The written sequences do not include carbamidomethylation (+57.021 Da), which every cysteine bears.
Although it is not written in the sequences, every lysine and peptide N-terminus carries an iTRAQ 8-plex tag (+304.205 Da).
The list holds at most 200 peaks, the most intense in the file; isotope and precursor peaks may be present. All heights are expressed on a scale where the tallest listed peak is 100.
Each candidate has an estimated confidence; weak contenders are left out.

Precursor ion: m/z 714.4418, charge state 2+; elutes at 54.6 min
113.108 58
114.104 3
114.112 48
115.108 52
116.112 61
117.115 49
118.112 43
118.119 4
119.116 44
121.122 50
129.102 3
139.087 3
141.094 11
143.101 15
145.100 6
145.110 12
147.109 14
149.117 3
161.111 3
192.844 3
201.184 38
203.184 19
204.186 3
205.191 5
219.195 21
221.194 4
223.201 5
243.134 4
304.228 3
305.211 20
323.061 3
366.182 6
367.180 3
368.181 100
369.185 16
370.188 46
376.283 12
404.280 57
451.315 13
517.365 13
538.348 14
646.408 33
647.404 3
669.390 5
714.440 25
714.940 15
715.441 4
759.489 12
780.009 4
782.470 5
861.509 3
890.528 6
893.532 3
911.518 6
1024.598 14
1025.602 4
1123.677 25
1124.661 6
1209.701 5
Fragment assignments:
y1 +K: 451.315
y2 +S: 538.348
y3 +M: 669.390
y4 +L: 782.470
y5 +E: 911.518
y6 +L: 1024.598
b1 +V: 404.280
b2 +L: 517.365
b3 +E: 646.408
b4 +L: 759.489
b5 +M: 890.528
a1: 376.283
prec++: 714.440
cleaved tag: 305.211
reporter: 113.108
reporter: 114.104
reporter: 114.112
reporter: 115.108
reporter: 116.112
reporter: 117.115
reporter: 118.112
reporter: 118.119
reporter: 119.116
reporter: 121.122
prec++ iso1: 714.940
prec++ iso2: 715.441
y6 iso1: 1025.602
Proposed peptide: VLELMSK (confident, 99%)
PTMs: only the fixed ones | Elemental formula: C50[13C]14H114N14[15N]2O17S | Cleavages seen: 6 of 6 | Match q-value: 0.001 | Measured neutral mass: 1426.869 Da | Order taken from the database: none

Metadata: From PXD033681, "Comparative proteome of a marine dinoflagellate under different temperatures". Source species: Prorocentrum donghaiense. Recorded for this sample: material: cells; medium: K medium in filtered seawater (30 psu); itraq mix: 19, 22, 25 and 28 °C, two biological replicates each. Proteins were subjected to digestion with trypsin. The mass spectrometer used was Q Exactive, with HCD as the fragmentation method.